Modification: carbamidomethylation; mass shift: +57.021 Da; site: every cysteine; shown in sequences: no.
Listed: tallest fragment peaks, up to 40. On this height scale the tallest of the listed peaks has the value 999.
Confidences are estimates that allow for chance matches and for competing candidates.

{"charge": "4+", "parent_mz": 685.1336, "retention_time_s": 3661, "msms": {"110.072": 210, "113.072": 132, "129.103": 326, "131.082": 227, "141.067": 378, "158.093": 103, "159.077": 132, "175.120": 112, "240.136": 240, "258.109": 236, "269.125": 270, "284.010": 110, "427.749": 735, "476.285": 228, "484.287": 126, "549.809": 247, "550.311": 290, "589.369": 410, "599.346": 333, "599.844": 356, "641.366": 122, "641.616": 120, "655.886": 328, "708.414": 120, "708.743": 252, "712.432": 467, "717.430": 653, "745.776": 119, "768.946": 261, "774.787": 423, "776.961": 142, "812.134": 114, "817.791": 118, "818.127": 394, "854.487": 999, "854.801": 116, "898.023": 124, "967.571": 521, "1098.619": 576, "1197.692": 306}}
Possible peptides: {"GTQESLAEKELQLLVMIHQLSTLR": "99%"}
Modified residues: none | Monoisotopic mass: 2736.4844 Da | Error: +7.6 ppm | Backbone bonds with an ion: 14 of 23 | Stretches of unproven order: G1-T2, L6-Q12, S21-L23
Ions assigned: 110.072 is imm H, 131.082 is a2, 141.067 is b2-H2O, 158.093 is y1-NH3, 159.077 is b2, 175.120 is y1, 258.109 is int QE, 269.125 is b3-H2O, 427.749 is y7²⁺, 476.285 is y4, 484.287 is y8²⁺, 549.809 is y9²⁺, 550.311 is y9²⁺ isotope, 589.369 is y5, 599.346 is y10²⁺, 599.844 is y10²⁺ isotope, 655.886 is y11²⁺, 712.432 is y12²⁺, 717.430 is y6, 745.776 is y19³⁺, 774.787 is y20³⁺, 817.791 is y21³⁺, 854.487 is y7, 967.571 is y8, 1098.619 is y9, 1197.692 is y10

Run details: Sample: Homo sapiens. Cleaved with trypsin. How were the ions fragmented? By HCD.